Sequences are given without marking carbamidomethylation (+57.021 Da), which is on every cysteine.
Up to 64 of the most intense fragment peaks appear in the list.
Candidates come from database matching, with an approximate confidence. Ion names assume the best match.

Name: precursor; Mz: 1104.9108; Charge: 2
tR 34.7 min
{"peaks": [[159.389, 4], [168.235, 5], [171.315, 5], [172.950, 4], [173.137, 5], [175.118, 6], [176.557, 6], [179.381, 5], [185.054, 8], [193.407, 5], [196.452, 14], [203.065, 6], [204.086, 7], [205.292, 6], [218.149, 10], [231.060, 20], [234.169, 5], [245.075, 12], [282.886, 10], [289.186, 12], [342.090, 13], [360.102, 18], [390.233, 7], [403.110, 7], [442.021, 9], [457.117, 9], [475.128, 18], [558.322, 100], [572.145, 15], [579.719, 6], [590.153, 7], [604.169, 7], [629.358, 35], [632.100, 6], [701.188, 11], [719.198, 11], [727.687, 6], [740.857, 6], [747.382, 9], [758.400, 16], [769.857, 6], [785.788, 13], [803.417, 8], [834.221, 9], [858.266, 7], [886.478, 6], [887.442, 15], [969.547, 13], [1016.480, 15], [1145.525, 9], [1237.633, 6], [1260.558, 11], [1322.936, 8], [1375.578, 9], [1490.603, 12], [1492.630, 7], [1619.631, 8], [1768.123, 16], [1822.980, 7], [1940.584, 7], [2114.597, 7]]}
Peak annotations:
mz,ion
218.149,y2
289.186,y3
390.233,y4
558.322,y6
629.358,y7
758.400,y8
887.442,y9
1016.480,y10
1145.525,y11
1260.558,y12
1375.578,y13
1490.603,y14
231.060,b2
360.102,b3
475.128,b4
590.153,b5
719.198,b6
834.221,b7
342.090,b3-18
457.117,b4-18
572.145,b5-18
701.188,b6-18
203.065,a2
245.075,DE internal
Possible peptides:
* DDEDDEDDDEEEEAPATAAK - confident, 99%
PTMs: none; Formula: C85H125N21O48; Share of listed intensity explained: 60%; Bonds covered: 16 of 19; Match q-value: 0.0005; Source protein: Nucleolin (ncl, A0A671Z3U5); Protein's organism: Sparus aurata; Cleavage: one end was not made by the enzyme

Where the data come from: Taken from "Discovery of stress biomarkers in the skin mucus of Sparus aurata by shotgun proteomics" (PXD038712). This one is from Sparus aurata. Experimental condition: material: skin mucus; treatment: hypoxia. The proteins had been digested by trypsin. The data come from Q Exactive.